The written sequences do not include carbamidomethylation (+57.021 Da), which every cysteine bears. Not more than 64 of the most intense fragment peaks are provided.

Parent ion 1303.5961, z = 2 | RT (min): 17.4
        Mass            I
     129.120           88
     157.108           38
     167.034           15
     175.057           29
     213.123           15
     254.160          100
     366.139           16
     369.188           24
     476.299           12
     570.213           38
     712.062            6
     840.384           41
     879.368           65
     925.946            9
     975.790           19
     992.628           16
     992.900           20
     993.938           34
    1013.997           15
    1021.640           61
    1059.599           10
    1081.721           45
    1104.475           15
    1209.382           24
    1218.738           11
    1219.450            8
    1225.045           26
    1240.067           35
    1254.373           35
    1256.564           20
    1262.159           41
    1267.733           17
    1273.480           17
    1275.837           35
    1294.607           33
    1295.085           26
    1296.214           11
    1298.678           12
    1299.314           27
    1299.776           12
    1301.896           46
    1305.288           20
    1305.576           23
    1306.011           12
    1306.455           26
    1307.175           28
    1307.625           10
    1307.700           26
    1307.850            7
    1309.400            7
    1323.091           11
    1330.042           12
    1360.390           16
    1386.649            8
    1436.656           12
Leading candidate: RPDRGEEQCQENQELDFASGLK
Probability correct: 0.60
Not ruled out: none close
Observed mass: 2605.178 Da
Assigned peaks: 254.160 = b2, 840.384 = b7, 1294.607 = prec-H2O++, 1295.085 = prec-NH3++, 369.188 = b3, 1256.564 = b10

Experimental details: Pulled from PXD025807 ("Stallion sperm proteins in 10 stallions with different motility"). The sample originates from Equus caballus. Digestion: trypsin. Fragmentation technique: CID.